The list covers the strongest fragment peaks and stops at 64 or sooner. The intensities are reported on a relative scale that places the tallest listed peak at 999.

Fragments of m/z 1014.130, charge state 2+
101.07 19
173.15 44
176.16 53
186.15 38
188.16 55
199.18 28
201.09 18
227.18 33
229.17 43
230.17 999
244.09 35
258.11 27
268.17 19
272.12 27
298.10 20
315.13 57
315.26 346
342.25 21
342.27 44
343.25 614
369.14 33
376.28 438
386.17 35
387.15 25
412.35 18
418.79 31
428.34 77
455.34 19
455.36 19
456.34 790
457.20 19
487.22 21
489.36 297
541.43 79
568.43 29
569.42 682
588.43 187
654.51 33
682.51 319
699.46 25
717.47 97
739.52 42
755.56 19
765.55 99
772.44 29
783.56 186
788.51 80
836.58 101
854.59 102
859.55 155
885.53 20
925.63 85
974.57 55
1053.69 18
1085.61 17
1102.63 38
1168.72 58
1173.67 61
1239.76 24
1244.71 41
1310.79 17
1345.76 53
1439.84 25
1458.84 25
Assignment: [+229.1629]-ILLLTAAQDAAEVLK[+229.1629]
Conf.: 99%
Explained intensity: 91%
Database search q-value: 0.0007
Order not fixed by the main ion series: none
Fragment assignments: {"376.28": "y1", "489.36": "y2", "588.43": "y3", "717.47": "y4", "788.51": "y5", "859.55": "y6", "974.57": "y7", "1102.63": "y8", "1173.67": "y9", "1244.71": "y10", "1345.76": "y11", "1458.84": "y12", "343.25": "b1", "456.34": "b2", "569.42": "b3", "682.51": "b4", "783.56": "b5", "854.59": "b6", "925.63": "b7", "1053.69": "b8", "1168.72": "b9", "1239.76": "b10", "1310.79": "b11", "1439.84": "b12", "699.46": "y4-H2O", "1085.61": "y8-NH3", "765.55": "b5-H2O", "836.58": "b6-H2O", "315.26": "a1", "428.34": "a2", "541.43": "a3", "654.51": "a4", "755.56": "a5", "199.18": "int. LL-CO", "201.09": "int. AE", "227.18": "int. LL", "244.09": "int. QD", "258.11": "int. DAA", "272.12": "int. AAE", "315.13": "int. AQD", "386.17": "int. AAQD", "387.15": "int. DAAE", "101.07": "Q immonium", "230.17": "whole tag"}

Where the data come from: Sample from Mus musculus. Recorded for this sample: material: skeletal muscle. Protease used: trypsin. Instrument = Q Exactive HF.